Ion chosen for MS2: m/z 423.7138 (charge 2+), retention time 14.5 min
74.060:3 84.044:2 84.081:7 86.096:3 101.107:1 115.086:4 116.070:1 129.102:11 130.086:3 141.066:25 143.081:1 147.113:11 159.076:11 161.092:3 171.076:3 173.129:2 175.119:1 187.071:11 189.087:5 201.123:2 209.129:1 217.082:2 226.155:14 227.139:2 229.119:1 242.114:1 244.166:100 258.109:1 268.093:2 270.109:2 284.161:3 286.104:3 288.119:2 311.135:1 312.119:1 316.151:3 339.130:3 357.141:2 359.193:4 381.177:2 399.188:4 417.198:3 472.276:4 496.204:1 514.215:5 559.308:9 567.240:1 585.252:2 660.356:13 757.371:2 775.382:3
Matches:
- ADTSLDPK: 99%
Chemical formula: C35H59N9O15; Theoretical neutral mass: 845.4131 Da; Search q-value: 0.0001; From protein: Uncharacterized protein (KIW84_057316, A0A9D5ANP0); Protein positions: 214-221; Organism: Pisum sativum; Measured neutral mass: 845.413 Da
Ion assignments: 147.113 (y1), 244.166 (y2), 359.193 (y3), 472.276 (y4), 559.308 (y5), 660.356 (y6), 775.382 (y7), 187.071 (b2), 288.119 (b3), 129.102 (y1-H2O), 130.086 (y1-NH3), 226.155 (y2-H2O), 227.139 (y2-NH3), 757.371 (y7-H2O), 270.109 (b3-H2O), 357.141 (b4-H2O), 585.252 (b6-H2O), 159.076 (a2), 161.092 (internal TS-CO), 171.076 (internal TS-H2O), 173.129 (internal SL-CO), 189.087 (internal TS), 201.123 (internal SL), 217.082 (internal DT), 229.119 (internal LD), 316.151 (internal SLD), 417.198 (internal DTSL), 74.060 (imm. T), 84.081 (imm. K-NH3), 86.096 (imm. L/I), 101.107 (imm. K)

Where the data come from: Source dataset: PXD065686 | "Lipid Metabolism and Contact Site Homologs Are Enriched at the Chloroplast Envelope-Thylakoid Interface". The sample was prepared from Lathyrus oleraceus. The sample: material: chloroplast membrane fraction; extract: sucrose gradient membrane fraction, in-gel tryptic digest. Proteolysis: trypsin. Acquisition instrument: Orbitrap Eclipse.